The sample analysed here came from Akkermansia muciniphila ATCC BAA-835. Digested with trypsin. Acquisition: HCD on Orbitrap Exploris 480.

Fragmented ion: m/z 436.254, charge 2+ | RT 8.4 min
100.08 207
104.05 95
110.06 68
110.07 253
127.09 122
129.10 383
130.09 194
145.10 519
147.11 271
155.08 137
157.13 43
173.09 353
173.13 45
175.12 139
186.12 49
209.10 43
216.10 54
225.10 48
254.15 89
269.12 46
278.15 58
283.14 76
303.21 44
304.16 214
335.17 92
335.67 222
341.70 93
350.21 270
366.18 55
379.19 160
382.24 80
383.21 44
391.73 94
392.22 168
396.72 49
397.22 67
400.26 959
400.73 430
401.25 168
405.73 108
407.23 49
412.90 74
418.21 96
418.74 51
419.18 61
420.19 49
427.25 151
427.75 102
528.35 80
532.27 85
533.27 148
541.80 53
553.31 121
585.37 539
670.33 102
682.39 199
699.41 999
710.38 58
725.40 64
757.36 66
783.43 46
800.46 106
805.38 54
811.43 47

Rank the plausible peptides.
ATNGKPGVK
P(correct): 99%

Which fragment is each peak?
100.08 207 unknown
104.05 95 unknown
110.06 68 unknown
110.07 253 unknown
127.09 122 unknown
129.10 383 y1-H2O+
130.09 194 y1-NH3+
145.10 519 a2+
147.11 271 y1+
155.08 137 b2-H2O+
157.13 43 unknown
173.09 353 b2+
173.13 45 unknown
175.12 139 unknown
186.12 49 GK internal
209.10 43 unknown
216.10 54 TN internal
225.10 48 unknown
254.15 89 PGV internal
269.12 46 b3-H2O+
278.15 58 unknown
283.14 76 unknown
303.21 44 unknown
304.16 214 unknown
335.17 92 unknown
335.67 222 unknown
341.70 93 y7-NH3++
350.21 270 y7++
366.18 55 unknown
379.19 160 unknown
382.24 80 y4-H2O+
383.21 44 unknown
391.73 94 y8-H2O++
392.22 168 y8-NH3++
396.72 49 unknown
397.22 67 NGKP internal
400.26 959 y4+
400.73 430 y8++
401.25 168 unknown
405.73 108 unknown
407.23 49 unknown
412.90 74 unknown
418.21 96 unknown
418.74 51 unknown
419.18 61 unknown
420.19 49 unknown
427.25 151 p-H2O++
427.75 102 unknown
528.35 80 y5+
532.27 85 unknown
533.27 148 unknown
541.80 53 unknown
553.31 121 unknown
585.37 539 y6+
670.33 102 unknown
682.39 199 y7-NH3+
699.41 999 y7+
710.38 58 unknown
725.40 64 unknown
757.36 66 unknown
783.43 46 y8-NH3+
800.46 106 y8+
805.38 54 unknown
811.43 47 unknown

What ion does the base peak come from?
That's y7+ at m/z 699.41, in other words the last 7 residues (NGKPGVK), charge 1+.

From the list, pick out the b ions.
b2.

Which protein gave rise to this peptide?
Pyruvate flavodoxin/ferredoxin oxidoreductase domain protein (Amuc_0799, B2UQ98), residues 1032 to 1040.

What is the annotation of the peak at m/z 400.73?
m/z 400.73 is labelled y8++, which refers to the last 8 residues (TNGKPGVK), charge 2+.